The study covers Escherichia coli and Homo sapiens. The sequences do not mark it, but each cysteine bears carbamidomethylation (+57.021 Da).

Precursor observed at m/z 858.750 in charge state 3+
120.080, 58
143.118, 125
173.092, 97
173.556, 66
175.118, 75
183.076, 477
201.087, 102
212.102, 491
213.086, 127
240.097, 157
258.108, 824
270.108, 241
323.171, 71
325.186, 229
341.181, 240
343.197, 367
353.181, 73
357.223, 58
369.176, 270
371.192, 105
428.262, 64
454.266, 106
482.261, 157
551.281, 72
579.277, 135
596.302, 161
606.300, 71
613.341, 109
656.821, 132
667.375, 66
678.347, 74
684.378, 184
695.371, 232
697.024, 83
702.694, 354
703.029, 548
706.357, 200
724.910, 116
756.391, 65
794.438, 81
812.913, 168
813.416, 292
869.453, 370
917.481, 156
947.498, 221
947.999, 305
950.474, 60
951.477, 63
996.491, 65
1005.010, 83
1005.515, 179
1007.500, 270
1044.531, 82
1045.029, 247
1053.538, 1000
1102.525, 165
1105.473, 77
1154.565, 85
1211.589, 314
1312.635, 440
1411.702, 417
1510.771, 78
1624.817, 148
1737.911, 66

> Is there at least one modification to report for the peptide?
Yes, the peptide bears phosphorylation on S24.

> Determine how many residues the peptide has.
The peptide is 25 residues long.

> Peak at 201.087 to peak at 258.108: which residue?
A residue mass of 57.021, that of glycine (G), matches the observed gap of 57.021.

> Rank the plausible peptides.
EAGLPDGVLNVVTGFGHEAGQALS(+79.97)R, probability 0.99

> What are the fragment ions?
y1 at 175.118, y10 at 1105.473, y19++ at 996.491, y21++ at 1102.525, b2 at 201.087, b3 at 258.108, b4 at 371.192, y3-H3PO4 at 357.223, y4-H3PO4 at 428.262, y6-H3PO4 at 613.341, y7-H3PO4 at 684.378, y8-H3PO4 at 813.416, y9-H3PO4 at 950.474, y10-H3PO4 at 1007.500, y11-H3PO4 at 1154.565, y12-H3PO4 at 1211.589, y12-H3PO4++ at 606.300, y13-H3PO4 at 1312.635, y13-H3PO4++ at 656.821, y14-H3PO4 at 1411.702, y14-H3PO4++ at 706.357, y15-H3PO4 at 1510.771, y16-H3PO4 at 1624.817, y16-H3PO4++ at 812.913, y17-H3PO4 at 1737.911, y17-H3PO4++ at 869.453, y19-H3PO4++ at 947.498, y20-H3PO4++ at 1005.010, y21-H3PO4++ at 1053.538, b2-H2O at 183.076, b3-H2O at 240.097, b4-H2O at 353.181, a2 at 173.092, a4 at 343.197, int(PD) at 213.086, int(PDG) at 270.108, int(PDGV) at 369.176, int(PDGVL) at 482.261, int(PDGVLN) at 596.302, imm F at 120.080, y19-H3PO4++ iso1 at 947.999, y9-H3PO4 iso1 at 951.477, y20-H3PO4++ iso1 at 1005.515